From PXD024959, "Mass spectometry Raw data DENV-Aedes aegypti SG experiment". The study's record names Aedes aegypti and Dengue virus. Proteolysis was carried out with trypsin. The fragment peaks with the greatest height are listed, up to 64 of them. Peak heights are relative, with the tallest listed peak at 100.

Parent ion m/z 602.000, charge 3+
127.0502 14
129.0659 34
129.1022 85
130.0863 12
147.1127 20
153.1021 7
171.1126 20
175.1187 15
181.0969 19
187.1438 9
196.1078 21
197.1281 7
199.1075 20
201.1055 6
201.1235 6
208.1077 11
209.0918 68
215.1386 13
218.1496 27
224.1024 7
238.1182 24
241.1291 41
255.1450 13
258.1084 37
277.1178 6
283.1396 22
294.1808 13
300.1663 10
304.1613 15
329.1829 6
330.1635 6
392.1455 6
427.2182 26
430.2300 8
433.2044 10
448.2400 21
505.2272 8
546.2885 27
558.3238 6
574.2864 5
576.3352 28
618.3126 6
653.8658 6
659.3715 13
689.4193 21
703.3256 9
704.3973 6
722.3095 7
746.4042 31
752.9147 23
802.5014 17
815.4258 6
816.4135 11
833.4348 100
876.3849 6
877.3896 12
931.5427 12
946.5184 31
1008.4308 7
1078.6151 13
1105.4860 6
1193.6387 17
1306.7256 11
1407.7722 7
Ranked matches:
1) (+57.02)-NKPTLDFELIKTEAK | 55%
2) NK(+57.02)PTLDFELIKTEAK | 20%
The fragments leave the site open.
Peaks accounted for (first sequence): 129.1022 -> y1-H2O; 130.0863 -> y1-NH3; 147.1127 -> y1; 201.1235 -> y2-NH3; 218.1496 -> y2; 283.1396 -> b2-NH3; 300.1663 -> b2; 329.1829 -> y3-H2O; 330.1635 -> y3-NH3; 392.1455 -> internal DFE; 427.2182 -> internal PTLD; 430.2300 -> y4-H2O; 448.2400 -> y4; 505.2272 -> internal LDFE; 558.3238 -> y5-H2O; 574.2864 -> internal PTLDF; 576.3352 -> y5; 653.8658 -> y11++; 689.4193 -> y6; 703.3256 -> internal PTLDFE; 752.9147 -> y13++; 802.5014 -> y7; 931.5427 -> y8; 1078.6151 -> y9; 1193.6387 -> y10; 1306.7256 -> y11; 1407.7722 -> y12